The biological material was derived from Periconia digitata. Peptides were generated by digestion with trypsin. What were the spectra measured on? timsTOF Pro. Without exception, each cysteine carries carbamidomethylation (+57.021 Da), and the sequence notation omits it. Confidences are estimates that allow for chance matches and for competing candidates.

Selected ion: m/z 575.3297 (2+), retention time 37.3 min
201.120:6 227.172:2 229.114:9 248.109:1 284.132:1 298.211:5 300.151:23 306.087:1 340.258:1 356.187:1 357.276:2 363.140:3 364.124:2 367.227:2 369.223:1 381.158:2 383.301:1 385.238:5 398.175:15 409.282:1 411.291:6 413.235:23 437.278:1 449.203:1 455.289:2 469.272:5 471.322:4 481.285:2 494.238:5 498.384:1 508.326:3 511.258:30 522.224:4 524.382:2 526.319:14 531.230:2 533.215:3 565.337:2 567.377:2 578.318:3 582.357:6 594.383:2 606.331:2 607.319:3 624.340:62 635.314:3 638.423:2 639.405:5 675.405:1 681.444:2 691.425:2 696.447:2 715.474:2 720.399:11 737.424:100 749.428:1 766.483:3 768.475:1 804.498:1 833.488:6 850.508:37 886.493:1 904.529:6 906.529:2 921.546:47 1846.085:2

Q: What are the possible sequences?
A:
1. DIAILLINQH (high, 99%)

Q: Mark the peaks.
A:
a2+ 201.120
internal IL 227.172
b2+ 229.114
y2+ 284.132
internal IAI 298.211
b3+ 300.151
internal ILL 340.258
internal INQ 356.187
a4+ 385.238
y3+ 398.175
internal IAIL 411.291
b4+ 413.235
internal LINQ 469.272
y4-NH3+ 494.238
y4+ 511.258
b5+ 526.319
y5-NH3+ 607.319
y5+ 624.340
b6+ 639.405
y6-NH3+ 720.399
y6+ 737.424
y7-NH3+ 833.488
y7+ 850.508
y8-NH3+ 904.529
y8+ 921.546

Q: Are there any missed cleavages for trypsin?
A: None.